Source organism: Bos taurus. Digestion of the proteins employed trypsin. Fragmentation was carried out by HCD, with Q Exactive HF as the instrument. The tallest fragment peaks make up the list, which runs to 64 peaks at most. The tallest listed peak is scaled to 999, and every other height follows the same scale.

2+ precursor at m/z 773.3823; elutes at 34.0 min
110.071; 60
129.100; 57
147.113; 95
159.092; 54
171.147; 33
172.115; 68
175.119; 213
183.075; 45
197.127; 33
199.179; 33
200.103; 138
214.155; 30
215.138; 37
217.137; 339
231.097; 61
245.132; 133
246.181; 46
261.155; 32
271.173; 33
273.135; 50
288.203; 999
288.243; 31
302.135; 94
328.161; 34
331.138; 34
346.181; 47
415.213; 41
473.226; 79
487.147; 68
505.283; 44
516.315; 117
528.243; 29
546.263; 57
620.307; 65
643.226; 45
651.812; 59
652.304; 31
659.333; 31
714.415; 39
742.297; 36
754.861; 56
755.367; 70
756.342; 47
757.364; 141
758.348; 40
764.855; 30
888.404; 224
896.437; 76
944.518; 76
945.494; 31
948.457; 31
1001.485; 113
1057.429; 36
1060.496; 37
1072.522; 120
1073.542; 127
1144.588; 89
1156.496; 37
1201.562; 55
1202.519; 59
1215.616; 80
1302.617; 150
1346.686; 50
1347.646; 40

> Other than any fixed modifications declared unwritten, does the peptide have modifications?
Modifications to report: none.

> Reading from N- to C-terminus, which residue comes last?
Arginine (R)

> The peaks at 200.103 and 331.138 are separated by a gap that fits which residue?
Observed 131.035, residue mass 131.040, matched to methionine (M).

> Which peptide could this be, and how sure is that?
AQMAAETEAAVLGQR (fairly confident, 90%)

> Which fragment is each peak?
175.119 [y_1], 714.415 [y_7], 944.518 [y_9], 1073.542 [y_10], 1144.588 [y_11], 1215.616 [y_12], 1346.686 [y_13], 200.103 [b_2], 331.138 [b_3], 473.226 [b_5], 183.075 [b_2-NH3]

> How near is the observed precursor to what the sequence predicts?
Calculated m/z 773.3881 implies an error of -7.5 ppm.